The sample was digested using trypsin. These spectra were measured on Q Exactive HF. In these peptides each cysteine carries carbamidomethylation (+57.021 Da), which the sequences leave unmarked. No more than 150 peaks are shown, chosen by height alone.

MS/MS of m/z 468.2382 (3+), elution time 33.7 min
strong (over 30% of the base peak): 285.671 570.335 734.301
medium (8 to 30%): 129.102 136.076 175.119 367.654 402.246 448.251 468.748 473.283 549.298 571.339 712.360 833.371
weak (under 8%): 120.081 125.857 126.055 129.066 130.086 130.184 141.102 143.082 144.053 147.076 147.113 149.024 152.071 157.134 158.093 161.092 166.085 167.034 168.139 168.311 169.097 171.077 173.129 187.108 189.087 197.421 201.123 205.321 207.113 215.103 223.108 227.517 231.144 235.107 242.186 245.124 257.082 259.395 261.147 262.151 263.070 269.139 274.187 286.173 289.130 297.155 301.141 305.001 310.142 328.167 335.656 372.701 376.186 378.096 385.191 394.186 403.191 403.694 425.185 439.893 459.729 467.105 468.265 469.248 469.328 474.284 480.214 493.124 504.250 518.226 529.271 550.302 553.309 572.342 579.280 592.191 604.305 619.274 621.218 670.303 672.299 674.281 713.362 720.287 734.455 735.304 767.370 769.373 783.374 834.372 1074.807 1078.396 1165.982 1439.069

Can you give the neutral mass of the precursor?
Neutral mass = 3 × (m/z − 1.00728) = 1401.693 Da.

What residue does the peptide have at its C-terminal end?
R = arginine.

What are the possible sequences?
1. LKDM(+15.99)DDVPAQVR (99%)

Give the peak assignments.
y1 +R: 175.119
y2 +V: 274.187
y3 +Q: 402.246
y4 +A: 473.283
y5 +P: 570.335
y5(2+): 285.671
b2 +LK: 242.186
b4 +DM(+15.99): 504.250
b5 +D: 619.274
b5(2+): 310.142
b6 +D: 734.301
b6(2+): 367.654
b7 +V: 833.371
y1-NH3: 158.093
y5-NH3: 553.309
b6-CH4SO: 670.303
b7-CH4SO: 769.373
internal PA-CO: 141.102
internal PA: 169.097
internal DV-CO: 187.108
internal DV: 215.103
internal DM(+15.99): 263.070
internal PAQ: 297.155
internal DM(+15.99)D: 378.096
internal DM(+15.99)DD: 493.124
y5(2+) iso1: 286.173
y4 iso1: 474.284
y5 iso1: 571.339
y5 iso2: 572.342
b6 iso1: 735.304
b7 iso1: 834.372